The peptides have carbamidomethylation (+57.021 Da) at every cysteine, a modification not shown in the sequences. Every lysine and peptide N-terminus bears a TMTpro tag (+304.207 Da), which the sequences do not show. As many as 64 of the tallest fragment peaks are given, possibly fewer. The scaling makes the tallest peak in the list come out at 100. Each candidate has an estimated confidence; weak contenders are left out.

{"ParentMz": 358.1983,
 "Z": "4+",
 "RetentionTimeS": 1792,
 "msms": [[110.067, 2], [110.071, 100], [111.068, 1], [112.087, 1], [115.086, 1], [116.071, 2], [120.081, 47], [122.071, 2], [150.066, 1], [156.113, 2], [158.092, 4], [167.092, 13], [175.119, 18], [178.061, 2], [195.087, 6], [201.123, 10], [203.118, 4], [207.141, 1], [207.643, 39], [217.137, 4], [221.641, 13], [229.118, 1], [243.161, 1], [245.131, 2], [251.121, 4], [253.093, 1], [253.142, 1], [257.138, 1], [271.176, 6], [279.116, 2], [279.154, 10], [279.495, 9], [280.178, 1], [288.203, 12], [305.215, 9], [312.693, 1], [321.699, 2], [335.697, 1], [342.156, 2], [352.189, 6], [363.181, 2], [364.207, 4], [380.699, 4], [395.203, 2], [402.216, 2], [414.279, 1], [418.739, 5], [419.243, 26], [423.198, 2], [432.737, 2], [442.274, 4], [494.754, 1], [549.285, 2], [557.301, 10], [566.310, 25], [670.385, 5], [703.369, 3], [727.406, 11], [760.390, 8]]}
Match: HDLGHFMLR
Confidence: confident
Intensity explained: 81% | Backbone bonds with an ion: 8 of 8 | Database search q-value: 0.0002 | From protein: Flavin reductase (NADPH) (BLVRB, P30043) | Position in protein: 179-187 | Observed mass: 1428.764 Da
Peak assignments: imm(H) at 110.071; imm(F) at 120.081; y3 at 419.243; y4 at 566.310; y1 at 175.119; int. GH-CO at 167.092; b1 2+ at 221.641; y2 at 288.203; b4 at 727.406; b2 2+ at 279.154; int. DL-CO at 201.123; b2 at 557.301; cleaved tag at 305.215; y6 at 760.390; y2-NH3 at 271.176; int. GH at 195.087; y5 2+ at 352.189; b3 at 670.385; int. ML-CO at 217.137; int. FM-CO at 251.121; y1-NH3 at 158.092; y6 2+ at 380.699; b1 at 442.274; b4 2+ at 364.207; y5 at 703.369; int. FM at 279.116; y3-NH3 at 402.216; int. GHF at 342.156; b5 2+ at 432.737; int. DLGH at 423.198; y4-NH3 at 549.285; int. ML at 245.131; a1 at 414.279; imm(R-NH3) at 112.087; y8 2+ at 494.754; b3 2+ at 335.697; int. DL at 229.118

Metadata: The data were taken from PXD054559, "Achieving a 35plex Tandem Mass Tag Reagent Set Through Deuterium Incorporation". Derived from Homo sapiens. Protein cleavage by trypsin. The data were collected using HCD fragmentation.